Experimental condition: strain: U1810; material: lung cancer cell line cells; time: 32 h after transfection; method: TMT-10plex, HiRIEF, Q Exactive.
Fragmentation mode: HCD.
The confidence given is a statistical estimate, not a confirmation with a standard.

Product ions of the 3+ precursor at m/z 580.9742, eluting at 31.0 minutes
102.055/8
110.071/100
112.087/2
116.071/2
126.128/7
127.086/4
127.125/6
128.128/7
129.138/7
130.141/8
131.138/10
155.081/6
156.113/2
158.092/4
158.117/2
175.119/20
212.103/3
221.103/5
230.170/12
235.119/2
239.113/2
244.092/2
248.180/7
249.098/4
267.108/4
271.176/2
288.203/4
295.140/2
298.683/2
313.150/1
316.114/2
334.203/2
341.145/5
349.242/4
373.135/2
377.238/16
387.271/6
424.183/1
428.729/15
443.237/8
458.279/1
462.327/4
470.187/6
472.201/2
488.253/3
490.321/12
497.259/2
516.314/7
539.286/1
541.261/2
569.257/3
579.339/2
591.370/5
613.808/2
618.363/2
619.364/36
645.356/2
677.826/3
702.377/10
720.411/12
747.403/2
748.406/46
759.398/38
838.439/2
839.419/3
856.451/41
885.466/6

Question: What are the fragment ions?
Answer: y1 175.119; y2 288.203; y3 387.271; y4 516.314; y5 645.356; y6 702.377; y7 759.398; y8 856.451; y8^2 428.729; y9^2 497.259; y1-NH3 158.092; y2-NH3 271.176; y8-H2O 838.439; y8-NH3 839.419; y9-H2O^2 488.253; int. PG-CO 127.086; int. PG 155.081; int. PGG 212.103; int. HP 235.119; int. EH-CO 239.113; int. GGE 244.092; int. EH-H2O 249.098; int. EH 267.108; int. GEE 316.114; int. PGGE 341.145; int. GGEE 373.135; int. PGGEE 470.187; int. PGGEEV 569.257; E immonium 102.055; H immonium 110.071; R-NH3 immonium 112.087

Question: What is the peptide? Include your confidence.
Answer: TKFLEEHPGGEEVLR 90%

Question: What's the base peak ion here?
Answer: The ion observed at m/z 110.071 is H immonium. It represents the immonium ion of histidine.

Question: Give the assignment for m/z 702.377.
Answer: The m/z 702.377 peak is y6, meaning the last 6 residues (GEEVLR), charge 1+.

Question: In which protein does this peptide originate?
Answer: Cytochrome b5 (CYB5A, P00167), residues 38 to 52.